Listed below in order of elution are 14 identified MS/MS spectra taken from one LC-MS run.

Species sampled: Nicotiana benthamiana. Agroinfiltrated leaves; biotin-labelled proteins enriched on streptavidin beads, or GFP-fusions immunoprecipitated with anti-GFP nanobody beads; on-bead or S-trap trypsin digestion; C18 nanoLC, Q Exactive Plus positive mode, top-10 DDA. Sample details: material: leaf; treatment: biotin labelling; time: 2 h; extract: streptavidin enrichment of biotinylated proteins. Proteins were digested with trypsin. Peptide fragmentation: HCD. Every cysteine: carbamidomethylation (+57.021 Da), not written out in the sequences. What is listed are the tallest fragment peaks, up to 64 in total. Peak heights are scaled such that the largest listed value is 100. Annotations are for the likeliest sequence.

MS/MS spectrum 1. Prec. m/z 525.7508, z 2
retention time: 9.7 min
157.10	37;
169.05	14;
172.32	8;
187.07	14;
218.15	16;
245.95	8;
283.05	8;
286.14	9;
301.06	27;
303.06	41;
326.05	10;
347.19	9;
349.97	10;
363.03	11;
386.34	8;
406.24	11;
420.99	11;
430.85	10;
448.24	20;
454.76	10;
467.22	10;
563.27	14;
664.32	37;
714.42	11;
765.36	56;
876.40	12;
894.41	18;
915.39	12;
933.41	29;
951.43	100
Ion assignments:
b2	157.10
internal GE	187.07
y2	218.15
b3	286.14
y3	347.19
y4	448.24
y9-H2O²⁺	467.22
y5	563.27
y6	664.32
y7	765.36
y8-H2O	876.40
y8	894.41
y9-H2O	933.41
y9	951.43
Ranked matches: {"VGETTDTEAK": "99%"}
Modified residues: none; Elemental formula: C42H71N11O20; Share of listed intensity explained: 64%; Order not fixed by the main ion series: A9-K10

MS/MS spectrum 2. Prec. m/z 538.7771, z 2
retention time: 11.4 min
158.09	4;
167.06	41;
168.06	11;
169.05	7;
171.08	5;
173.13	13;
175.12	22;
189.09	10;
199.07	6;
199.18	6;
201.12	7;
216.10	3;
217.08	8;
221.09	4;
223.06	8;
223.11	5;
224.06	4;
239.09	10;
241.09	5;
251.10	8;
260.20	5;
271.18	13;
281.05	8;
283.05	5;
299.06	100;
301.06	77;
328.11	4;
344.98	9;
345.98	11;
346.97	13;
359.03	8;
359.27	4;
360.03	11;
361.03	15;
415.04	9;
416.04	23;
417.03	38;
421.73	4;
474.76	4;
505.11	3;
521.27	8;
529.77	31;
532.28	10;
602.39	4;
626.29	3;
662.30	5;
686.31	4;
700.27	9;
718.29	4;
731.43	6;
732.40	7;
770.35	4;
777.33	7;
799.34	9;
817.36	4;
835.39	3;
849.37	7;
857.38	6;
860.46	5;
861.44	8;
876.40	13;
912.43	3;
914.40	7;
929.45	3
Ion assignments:
a2	189.09
b2-H2O	199.07
b2	217.08
y2	260.20
b3-H2O	328.11
y3	359.27
y7-H2O²⁺	421.73
precursor-H2O²⁺	529.77
y5	602.39
b6-H2O	700.27
b6	718.29
y6	731.43
b7-H2O	799.34
b7	817.36
y7	860.46
b8-H2O	912.43
Ranked matches: {"ESEEKDVIK": "99%"}
Modified residues: none; Elemental formula: C45H77N11O19; Share of listed intensity explained: 16%; Order not fixed by the main ion series: E1-S2, K5-D6, I8-K9

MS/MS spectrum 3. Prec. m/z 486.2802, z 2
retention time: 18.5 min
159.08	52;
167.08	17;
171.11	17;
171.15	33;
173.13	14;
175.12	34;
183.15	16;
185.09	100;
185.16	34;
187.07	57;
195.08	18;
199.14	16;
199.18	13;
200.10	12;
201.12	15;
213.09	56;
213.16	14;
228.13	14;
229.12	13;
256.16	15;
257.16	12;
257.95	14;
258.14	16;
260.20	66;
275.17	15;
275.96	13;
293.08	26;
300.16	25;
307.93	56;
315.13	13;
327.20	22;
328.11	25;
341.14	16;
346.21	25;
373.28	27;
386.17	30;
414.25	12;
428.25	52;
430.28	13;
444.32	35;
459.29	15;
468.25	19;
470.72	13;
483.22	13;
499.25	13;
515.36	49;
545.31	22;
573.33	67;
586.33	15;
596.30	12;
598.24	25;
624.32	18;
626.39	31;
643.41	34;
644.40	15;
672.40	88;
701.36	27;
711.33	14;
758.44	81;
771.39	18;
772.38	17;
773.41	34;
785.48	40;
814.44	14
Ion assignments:
a2	159.08
b2	187.07
y2-H2O	257.16
y2-NH3	258.14
y2	275.17
b3	300.16
internal IVN	327.20
y3	346.21
y4	459.29
y5	573.33
y6	672.40
y7	785.48
Ranked matches: {"GEIVNLAQK": "99%"}
Modified residues: none; Elemental formula: C42H74N12O14; Share of listed intensity explained: 25%; Order not fixed by the main ion series: G1-E2, Q8-K9
Likely interfering peptide: DPDQAAILK (2+), giving b2 213.09, y2 260.20, b3 328.11, y3 373.28, y4 444.32, y5 515.36, b6 598.24, y6 643.41, b7 711.33, y7 758.44

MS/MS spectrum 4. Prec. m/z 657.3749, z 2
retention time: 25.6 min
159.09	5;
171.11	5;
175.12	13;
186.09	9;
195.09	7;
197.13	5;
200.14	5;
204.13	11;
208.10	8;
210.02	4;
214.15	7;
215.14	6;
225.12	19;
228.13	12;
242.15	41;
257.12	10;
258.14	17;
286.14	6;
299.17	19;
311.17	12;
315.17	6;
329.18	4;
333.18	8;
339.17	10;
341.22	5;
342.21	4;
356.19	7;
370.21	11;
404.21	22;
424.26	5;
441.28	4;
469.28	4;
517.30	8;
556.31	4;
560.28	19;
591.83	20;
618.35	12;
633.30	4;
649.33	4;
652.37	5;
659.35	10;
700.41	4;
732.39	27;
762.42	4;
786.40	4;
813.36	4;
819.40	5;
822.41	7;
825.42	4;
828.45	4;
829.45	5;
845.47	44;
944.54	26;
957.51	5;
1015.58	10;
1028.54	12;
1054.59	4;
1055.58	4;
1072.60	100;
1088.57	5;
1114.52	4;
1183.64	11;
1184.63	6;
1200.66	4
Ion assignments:
internal AV	171.11
internal QG	186.09
internal TI-H2O	197.13
internal LN-CO	200.14
y2	204.13
a2	214.15
internal TI	215.14
b2-NH3	225.12
internal LN	228.13
b2	242.15
internal QGA	257.12
b3	299.17
internal LNT-H2O	311.17
y3-H2O	315.17
internal LNT	329.18
y3	333.18
internal GAVL	341.22
a4	342.21
internal QGAV	356.19
b4	370.21
y4	404.21
a5	441.28
b5	469.28
y5	517.30
y12-H2O²⁺	591.83
y6	618.35
y7	732.39
y8-NH3	828.45
y8	845.47
y9	944.54
y10	1015.58
y11-H2O	1054.59
y11-NH3	1055.58
y11	1072.60
y12-NH3	1183.64
y12	1200.66
Ranked matches: {"IQGAVLNTIAEGK": "99%"}
Modified residues: none; Elemental formula: C57H100N16O19; Share of listed intensity explained: 73%; Order not fixed by the main ion series: G12-K13

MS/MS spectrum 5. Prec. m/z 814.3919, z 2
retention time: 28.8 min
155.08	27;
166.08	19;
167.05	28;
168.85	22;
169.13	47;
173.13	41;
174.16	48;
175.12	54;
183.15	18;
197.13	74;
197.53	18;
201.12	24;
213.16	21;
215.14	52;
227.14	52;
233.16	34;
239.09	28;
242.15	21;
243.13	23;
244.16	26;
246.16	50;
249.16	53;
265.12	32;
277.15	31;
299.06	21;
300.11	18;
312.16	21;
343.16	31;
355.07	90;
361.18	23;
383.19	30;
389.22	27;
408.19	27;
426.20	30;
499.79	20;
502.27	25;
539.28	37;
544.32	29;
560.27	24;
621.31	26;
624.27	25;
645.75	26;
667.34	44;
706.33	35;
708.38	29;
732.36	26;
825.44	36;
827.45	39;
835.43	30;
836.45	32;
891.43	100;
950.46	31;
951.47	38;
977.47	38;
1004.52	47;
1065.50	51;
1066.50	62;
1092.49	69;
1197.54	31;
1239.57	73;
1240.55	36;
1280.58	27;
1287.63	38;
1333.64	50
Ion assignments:
y1	175.12
y2	246.16
a2	249.16
b2	277.15
y3	361.18
b5-CH4SO	560.27
y5	621.31
b5	624.27
y8	891.43
y9	1004.52
y11	1280.58
y12-CH4SO	1287.63
y12-H2O	1333.64
Ranked matches: {"IYAEM[Oxidation]IGNVM[Oxidation]IDAR": "99%"}
Modified residues: oxidation on M5 and oxidation on M10; Elemental formula: C69H114N18O23S2; Share of listed intensity explained: 23%; Order not fixed by the main ion series: I1-Y2, E4-M5, G7-V9, M10-I11

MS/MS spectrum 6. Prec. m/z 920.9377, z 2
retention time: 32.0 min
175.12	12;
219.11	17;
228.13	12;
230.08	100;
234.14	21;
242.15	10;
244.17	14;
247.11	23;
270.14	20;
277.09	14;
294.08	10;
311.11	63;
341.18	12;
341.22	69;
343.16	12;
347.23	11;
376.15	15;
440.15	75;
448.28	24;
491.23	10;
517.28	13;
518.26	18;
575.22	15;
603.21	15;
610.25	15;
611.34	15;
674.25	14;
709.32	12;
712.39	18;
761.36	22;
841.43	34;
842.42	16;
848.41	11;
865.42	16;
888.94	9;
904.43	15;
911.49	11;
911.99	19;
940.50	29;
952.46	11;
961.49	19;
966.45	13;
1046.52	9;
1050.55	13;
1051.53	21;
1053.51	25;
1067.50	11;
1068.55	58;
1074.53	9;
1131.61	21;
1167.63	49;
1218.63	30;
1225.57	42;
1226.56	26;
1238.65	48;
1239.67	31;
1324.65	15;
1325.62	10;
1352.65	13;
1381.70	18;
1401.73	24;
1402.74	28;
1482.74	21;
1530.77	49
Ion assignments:
y2	234.14
b2-CH4SO	247.11
b2	311.11
y3	347.23
b3-CH4SO	376.15
b3	440.15
y4	448.28
b4	603.21
b5-CH4SO	610.25
y5	611.34
b5	674.25
b6-CH4SO	709.32
y6	712.39
y7	841.43
precursor-CH4SO²⁺	888.94
y8	940.50
y9-H2O	1050.55
y9-NH3	1051.53
y9	1068.55
y10	1167.63
y11	1238.65
y12	1401.73
y12 13C	1402.74
y13	1530.77
Ranked matches: {"YM[Oxidation]EYAVQVETYTLSK": "99%"}
Modified residues: oxidation on M2; Elemental formula: C83H125N17O28S; Share of listed intensity explained: 46%; Order not fixed by the main ion series: Y1-M2, S14-K15

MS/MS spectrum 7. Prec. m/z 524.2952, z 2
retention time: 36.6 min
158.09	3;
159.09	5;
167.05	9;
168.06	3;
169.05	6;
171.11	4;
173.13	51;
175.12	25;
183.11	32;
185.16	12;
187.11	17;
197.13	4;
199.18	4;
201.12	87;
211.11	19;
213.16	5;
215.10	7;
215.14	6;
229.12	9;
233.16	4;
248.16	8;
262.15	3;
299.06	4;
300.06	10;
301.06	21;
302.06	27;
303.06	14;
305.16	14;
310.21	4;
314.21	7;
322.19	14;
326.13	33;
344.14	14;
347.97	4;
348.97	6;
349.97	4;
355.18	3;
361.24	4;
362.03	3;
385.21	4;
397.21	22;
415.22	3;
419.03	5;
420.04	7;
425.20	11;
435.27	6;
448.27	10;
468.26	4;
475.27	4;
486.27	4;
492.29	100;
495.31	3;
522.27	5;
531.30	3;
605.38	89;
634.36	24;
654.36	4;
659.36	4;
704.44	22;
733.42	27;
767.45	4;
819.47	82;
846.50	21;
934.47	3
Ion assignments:
y1-NH3	158.09
internal IG	171.11
y1	175.12
internal VI-CO	185.16
internal VD-CO	187.11
a2	201.12
b2-H2O	211.11
internal VI	213.16
internal VD	215.10
b2	229.12
y2-NH3	305.16
y2	322.19
b3-H2O	326.13
b3	344.14
internal DVIG	385.21
b4-H2O	425.20
y3	435.27
y4-NH3	475.27
y4	492.29
y5	605.38
y6	704.44
y7	819.47
Ranked matches: {"EVDVIGIFR": "99%"}
Modified residues: none; Elemental formula: C48H78N12O14; Share of listed intensity explained: 59%; Order not fixed by the main ion series: E1-V2
Likely interfering peptide: SIIVWSITK (2+), giving y2 248.16, b3 314.21, y3 361.24, y4 448.27, y5 634.36, y6 733.42, y7 846.50

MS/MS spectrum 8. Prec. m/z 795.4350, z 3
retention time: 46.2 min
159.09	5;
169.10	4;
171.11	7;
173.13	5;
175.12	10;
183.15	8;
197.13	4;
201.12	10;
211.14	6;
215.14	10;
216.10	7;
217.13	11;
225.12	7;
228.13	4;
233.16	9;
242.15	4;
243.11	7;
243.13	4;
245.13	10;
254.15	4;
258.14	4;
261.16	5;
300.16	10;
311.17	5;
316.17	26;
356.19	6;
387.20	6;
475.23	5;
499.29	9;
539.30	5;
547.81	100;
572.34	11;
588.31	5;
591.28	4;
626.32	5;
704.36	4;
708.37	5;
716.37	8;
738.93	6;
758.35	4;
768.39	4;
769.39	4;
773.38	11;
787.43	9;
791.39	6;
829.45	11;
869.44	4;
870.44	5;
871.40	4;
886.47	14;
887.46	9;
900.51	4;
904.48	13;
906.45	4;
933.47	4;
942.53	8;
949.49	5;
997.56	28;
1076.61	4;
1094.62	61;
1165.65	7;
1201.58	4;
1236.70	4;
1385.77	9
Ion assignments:
internal AP	169.10
internal LS-CO	173.13
internal IP-CO	183.15
internal LS	201.12
internal IP	211.14
internal TN	216.10
internal PF-CO	217.13
internal NL	228.13
a2	233.16
internal LQ	242.15
internal PF	245.13
y2-NH3	258.14
b2	261.16
internal PFA	316.17
internal PFAA	387.20
y9²⁺	499.29
y10-NH3²⁺	539.30
y10²⁺	547.81
y5	572.34
b5	591.28
b6	704.36
b7-H2O	773.38
y7	787.43
b7	791.39
b8-H2O	886.47
b8-NH3	887.46
y8	900.51
b8	904.48
y9	997.56
y10-H2O	1076.61
y10	1094.62
y11	1165.65
y12	1236.70
Ranked matches: {"FLDTNLSIPFAAPPLNTPSLQK": "99%"}
Modified residues: none; Elemental formula: C111H174N26O32; Share of listed intensity explained: 70%; Order not fixed by the main ion series: F1-L2, D3-N5, P9-F10, N16-T17, P18-K22

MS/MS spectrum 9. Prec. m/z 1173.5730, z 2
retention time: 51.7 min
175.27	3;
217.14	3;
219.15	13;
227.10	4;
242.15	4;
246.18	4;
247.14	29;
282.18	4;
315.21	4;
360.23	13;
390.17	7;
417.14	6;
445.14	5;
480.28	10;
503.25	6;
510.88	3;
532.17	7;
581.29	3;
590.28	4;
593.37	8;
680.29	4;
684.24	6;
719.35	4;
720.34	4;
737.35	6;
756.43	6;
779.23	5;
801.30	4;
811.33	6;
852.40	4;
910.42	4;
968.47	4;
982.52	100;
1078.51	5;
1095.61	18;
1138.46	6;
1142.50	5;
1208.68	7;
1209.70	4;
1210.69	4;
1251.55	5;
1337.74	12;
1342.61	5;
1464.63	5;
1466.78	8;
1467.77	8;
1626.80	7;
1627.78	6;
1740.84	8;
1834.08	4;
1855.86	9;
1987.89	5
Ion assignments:
a2	219.15
internal PE	227.10
y2	246.18
b2	247.14
b3	360.23
internal PEY	390.17
y4	480.28
internal IPEY	503.25
internal PEYLS	590.28
y5	593.37
b6	720.34
internal PEYLSF	737.35
y6	756.43
y8	982.52
y9	1095.61
b9	1138.46
y10	1208.68
b10	1251.55
y11	1337.74
y12	1466.78
y13	1626.80
y14	1740.84
y15	1855.86
Ranked matches: {"VFIMDNCEELIPEYLSFVK": "99%"}
Modified residues: only the fixed ones; Elemental formula: C108H164N22O32S2; Share of listed intensity explained: 69%; Order not fixed by the main ion series: V1-F2, P12-E13, S16-F17, V18-K19

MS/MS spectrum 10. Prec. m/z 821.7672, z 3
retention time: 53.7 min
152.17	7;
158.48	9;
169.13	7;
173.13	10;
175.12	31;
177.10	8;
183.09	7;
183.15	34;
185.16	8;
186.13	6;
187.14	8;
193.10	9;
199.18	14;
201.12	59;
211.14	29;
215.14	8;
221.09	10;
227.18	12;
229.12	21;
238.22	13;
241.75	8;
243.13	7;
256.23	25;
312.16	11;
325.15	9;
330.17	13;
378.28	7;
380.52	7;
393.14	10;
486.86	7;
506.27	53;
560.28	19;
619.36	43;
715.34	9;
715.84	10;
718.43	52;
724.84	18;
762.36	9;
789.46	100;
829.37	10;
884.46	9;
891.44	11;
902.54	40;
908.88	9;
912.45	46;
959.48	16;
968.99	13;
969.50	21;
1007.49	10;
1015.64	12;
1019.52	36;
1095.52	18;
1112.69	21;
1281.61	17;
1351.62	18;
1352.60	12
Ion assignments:
y1	175.12
a2	199.18
b2	227.18
y4	506.27
y5	619.36
y6	718.43
y7	789.46
y8	902.54
b9	959.48
y9	1015.64
y10	1112.69
b13	1351.62
Ranked matches: {"ILFNDGEAVGYGDPLIAVLPSFR": "90%"}
Modified residues: none; Elemental formula: C115H175N27O33; Share of listed intensity explained: 39%; Order not fixed by the main ion series: F3-V9, G10-D13, P20-F22

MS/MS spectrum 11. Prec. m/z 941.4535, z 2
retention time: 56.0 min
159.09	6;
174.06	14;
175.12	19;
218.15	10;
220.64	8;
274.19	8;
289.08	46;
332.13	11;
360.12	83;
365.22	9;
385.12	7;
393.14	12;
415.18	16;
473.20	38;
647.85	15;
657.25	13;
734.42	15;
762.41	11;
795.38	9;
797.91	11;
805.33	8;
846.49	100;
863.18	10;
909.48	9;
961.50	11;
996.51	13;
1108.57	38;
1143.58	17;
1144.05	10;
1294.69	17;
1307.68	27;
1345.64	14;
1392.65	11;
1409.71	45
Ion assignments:
b1	174.06
y2	218.15
b2	289.08
a3	332.13
b3	360.12
y3	365.22
internal DALD	415.18
b4	473.20
y11²⁺	647.85
b6-H2O	657.25
y7	846.49
y8	961.50
y9	1108.57
y11	1294.69
y12	1409.71
Ranked matches: {"[Acetyl]-MDALDSVFDPLRDFAK": "99%"}
Modified residues: acetylation on the N-terminus; Elemental formula: C84H128N20O27S; Share of listed intensity explained: 68%; Order not fixed by the main ion series: S6-V7, P10-D13, A15-K16

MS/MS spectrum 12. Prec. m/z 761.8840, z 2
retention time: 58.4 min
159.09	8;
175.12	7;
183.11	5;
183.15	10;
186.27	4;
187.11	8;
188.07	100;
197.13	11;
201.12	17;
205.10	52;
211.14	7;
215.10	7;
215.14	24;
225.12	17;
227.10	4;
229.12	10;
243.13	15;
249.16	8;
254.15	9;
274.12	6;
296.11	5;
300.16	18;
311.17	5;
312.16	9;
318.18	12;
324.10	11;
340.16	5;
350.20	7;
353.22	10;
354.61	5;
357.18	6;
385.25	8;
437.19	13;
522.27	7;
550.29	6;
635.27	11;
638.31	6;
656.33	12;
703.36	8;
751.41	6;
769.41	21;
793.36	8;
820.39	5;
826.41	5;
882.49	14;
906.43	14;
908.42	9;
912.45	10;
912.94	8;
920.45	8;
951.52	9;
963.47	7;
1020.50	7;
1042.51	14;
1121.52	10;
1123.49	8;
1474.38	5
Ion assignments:
W immonium	159.09
y1	205.10
a2	215.14
b2-H2O	225.12
b2	243.13
b3	300.16
y2	318.18
internal EGIG	357.18
internal LCY	437.19
b7-H2O	638.31
b7	656.33
b8-H2O	751.41
b8	769.41
b9	882.49
b10	1042.51
Ranked matches: {"LEGIGGEILCYIW": "99%"}
Modified residues: only the fixed ones; Elemental formula: C71H107N15O20S; Share of listed intensity explained: 36%; Order not fixed by the main ion series: L1-E2, I4-E7

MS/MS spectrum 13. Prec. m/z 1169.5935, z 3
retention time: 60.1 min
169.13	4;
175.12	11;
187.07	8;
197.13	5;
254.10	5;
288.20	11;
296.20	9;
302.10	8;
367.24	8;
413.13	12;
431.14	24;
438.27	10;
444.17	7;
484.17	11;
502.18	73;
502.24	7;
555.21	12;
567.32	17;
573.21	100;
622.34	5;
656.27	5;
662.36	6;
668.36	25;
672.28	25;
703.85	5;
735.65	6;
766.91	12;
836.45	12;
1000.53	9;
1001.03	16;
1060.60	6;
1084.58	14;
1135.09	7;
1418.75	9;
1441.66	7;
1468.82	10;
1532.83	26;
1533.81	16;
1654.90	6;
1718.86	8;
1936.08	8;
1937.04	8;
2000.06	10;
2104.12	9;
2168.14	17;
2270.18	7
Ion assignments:
internal VP-CO	169.13
y1	175.12
b2	187.07
internal VP	197.13
y2	288.20
internal VPV	296.20
internal GED	302.10
b4-H2O	413.13
b4	431.14
internal PVVAA	438.27
b5-H2O	484.17
b5	502.18
b6-H2O	555.21
b6	573.21
b7	672.28
y13²⁺	766.91
y18²⁺	1000.53
y18²⁺ 13C	1001.03
y9	1060.60
y20²⁺	1084.58
y21²⁺	1135.09
y13-CH4SO	1468.82
y13	1532.83
y15	1718.86
y18	2000.06
y20	2168.14
Ranked matches: {"[Acetyl]-SGEDAAVPVVAAETPAPALGEPM[Oxidation]DIM[Oxidation]TALQLVLR": "90%"}
Modified residues: acetylation on the N-terminus, oxidation on M23 and oxidation on M26; Elemental formula: C152H252N38O52S2; Share of listed intensity explained: 72%; Order not fixed by the main ion series: S1-G2, E3-D4, P8-E13, P15-A16, P17-L19, G20-E21, P22-I25, M26-V32

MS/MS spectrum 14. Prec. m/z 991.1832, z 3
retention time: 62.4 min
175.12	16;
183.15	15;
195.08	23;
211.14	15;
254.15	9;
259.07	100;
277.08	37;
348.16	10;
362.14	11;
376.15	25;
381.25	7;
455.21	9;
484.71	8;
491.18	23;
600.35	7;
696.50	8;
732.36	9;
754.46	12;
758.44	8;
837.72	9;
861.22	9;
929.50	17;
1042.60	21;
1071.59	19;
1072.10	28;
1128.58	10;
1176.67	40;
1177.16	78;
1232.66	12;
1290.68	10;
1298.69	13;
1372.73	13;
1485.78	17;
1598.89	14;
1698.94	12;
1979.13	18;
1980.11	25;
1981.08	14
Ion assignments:
y1	175.12
internal PL-CO	183.15
internal PL	211.14
b2-H2O	259.07
b2	277.08
a3	348.16
internal M[Oxidation]VD	362.14
b3	376.15
internal PIAV	381.25
internal DEPL	455.21
b4	491.18
y18²⁺	1071.59
y20²⁺	1176.67
y20²⁺ 13C	1177.16
y21-NH3²⁺	1232.66
y22²⁺	1298.69
y11	1372.73
y12	1485.78
y13	1598.89
y17	1979.13
Ranked matches: {"[Acetyl]-SM[Oxidation]VDEPLYPIAVLIDELKNEDIQLR": "90%"}
Modified residues: acetylation on the N-terminus and oxidation on M2; Elemental formula: C132H215N31O44S; Share of listed intensity explained: 67%; Order not fixed by the main ion series: S1-M2, P6-L7, P9-V12, D15-L24